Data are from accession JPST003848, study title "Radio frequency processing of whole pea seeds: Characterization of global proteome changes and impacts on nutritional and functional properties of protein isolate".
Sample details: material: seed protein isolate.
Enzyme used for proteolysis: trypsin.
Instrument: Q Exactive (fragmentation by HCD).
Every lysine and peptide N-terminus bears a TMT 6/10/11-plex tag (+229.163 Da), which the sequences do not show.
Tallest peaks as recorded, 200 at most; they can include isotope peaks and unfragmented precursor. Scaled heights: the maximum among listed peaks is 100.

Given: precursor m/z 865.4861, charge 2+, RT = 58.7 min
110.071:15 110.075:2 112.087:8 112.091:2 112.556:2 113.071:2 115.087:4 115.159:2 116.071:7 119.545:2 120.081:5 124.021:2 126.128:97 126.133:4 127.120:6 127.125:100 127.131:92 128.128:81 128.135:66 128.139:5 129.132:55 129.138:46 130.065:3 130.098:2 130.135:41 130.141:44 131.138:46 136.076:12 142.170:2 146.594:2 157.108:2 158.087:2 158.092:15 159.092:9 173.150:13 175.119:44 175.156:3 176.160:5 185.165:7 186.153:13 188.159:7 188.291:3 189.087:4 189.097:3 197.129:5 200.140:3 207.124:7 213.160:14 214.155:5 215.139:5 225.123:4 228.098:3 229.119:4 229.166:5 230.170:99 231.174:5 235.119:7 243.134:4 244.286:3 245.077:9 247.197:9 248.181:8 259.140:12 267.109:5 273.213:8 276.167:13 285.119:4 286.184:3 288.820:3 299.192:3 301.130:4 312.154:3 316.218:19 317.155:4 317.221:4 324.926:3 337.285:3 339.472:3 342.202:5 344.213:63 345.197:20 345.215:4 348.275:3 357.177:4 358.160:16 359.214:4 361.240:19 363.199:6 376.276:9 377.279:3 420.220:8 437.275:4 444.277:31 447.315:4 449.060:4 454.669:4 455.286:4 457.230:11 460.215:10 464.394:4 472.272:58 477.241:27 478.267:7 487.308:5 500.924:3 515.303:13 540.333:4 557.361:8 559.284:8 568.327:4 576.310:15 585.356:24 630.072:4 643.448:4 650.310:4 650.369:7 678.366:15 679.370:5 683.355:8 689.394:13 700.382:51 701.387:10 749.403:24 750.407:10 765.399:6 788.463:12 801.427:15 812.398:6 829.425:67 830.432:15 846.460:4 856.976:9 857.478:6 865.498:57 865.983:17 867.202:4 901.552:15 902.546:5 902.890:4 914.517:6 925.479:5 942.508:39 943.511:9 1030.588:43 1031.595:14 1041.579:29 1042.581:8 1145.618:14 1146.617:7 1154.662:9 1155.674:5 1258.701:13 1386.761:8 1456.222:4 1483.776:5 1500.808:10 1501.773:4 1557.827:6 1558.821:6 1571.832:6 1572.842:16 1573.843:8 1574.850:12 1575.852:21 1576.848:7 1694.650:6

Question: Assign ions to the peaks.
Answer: 175.119 (y1 +R) | 276.167 (y2 +T) | 363.199 (y3 +S) | 420.220 (y4 +G) | 477.241 (y5 +G) | 576.310 (y6 +V) | 689.394 (y7 +L) | 345.197 (y7^2) | 788.463 (y8 +V) | 901.552 (y9 +I) | 1030.588 (y10 +E) | 1145.618 (y11 +D) | 1258.701 (y12 +I) | 1386.761 (y13 +Q) | 344.213 (b1 +N) | 472.272 (b2 +Q) | 585.356 (b3 +I) | 700.382 (b4 +D) | 829.425 (b5 +E) | 942.508 (b6 +I) | 1041.579 (b7 +V) | 1154.662 (b8 +L) | 157.108 (y1-18) | 158.092 (y1-17) | 259.140 (y2-17) | 460.215 (y5-17) | 559.284 (y6-17) | 568.327 (b3-17) | 683.355 (b4-17) | 812.398 (b5-17) | 925.479 (b6-17) | 316.218 (a1) | 444.277 (a2) | 557.361 (a3) | 801.427 (a5) | 914.517 (a6) | 856.976 (prec-17^2) | 185.165 (int IV-28) | 189.087 (int ST) | 213.160 (int IV) | 215.139 (int EI-28) | 225.123 (int EI-18) | 229.119 (int ID) | 243.134 (int EI) | 245.077 (int DE) | 342.202 (int EIV) | 357.177 (int QID) | 358.160 (int IDE) | 455.286 (int EIVL) | 457.230 (int DEIV) | 112.087 (immonium R-17) | 230.170 (intact tag) | 126.128 (reporter ion) | 126.133 (reporter ion) | 127.120 (reporter ion) | 127.125 (reporter ion) | 127.131 (reporter ion) | 128.128 (reporter ion) | 128.135 (reporter ion) | 128.139 (reporter ion) | 129.132 (reporter ion) | 129.138 (reporter ion) | 130.135 (reporter ion) | 130.141 (reporter ion) | 131.138 (reporter ion) | 231.174 (intact tag iso1) | 317.221 (a1 iso1) | 345.215 (b1 iso1) | 701.387 (b4 iso1) | 830.432 (b5 iso1) | 857.478 (prec-17^2 iso1) | 943.511 (b6 iso1) | 1031.595 (y10 iso1) | 1042.581 (b7 iso1) | 1146.617 (y11 iso1) | 1155.674 (b8 iso1)

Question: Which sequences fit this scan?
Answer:
1) NQIDEIVLVGGSTR: high

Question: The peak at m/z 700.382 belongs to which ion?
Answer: The peak at m/z 700.382 is assigned to b4, which represents the first 4 residues (NQID), charge 1+.

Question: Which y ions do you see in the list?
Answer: y1, y2, y3, y4, y5, y6, y7, y8, y9, y10, y11, y12 and y13.

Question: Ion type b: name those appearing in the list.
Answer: b1, b2, b3, b4, b5, b6, b7 and b8.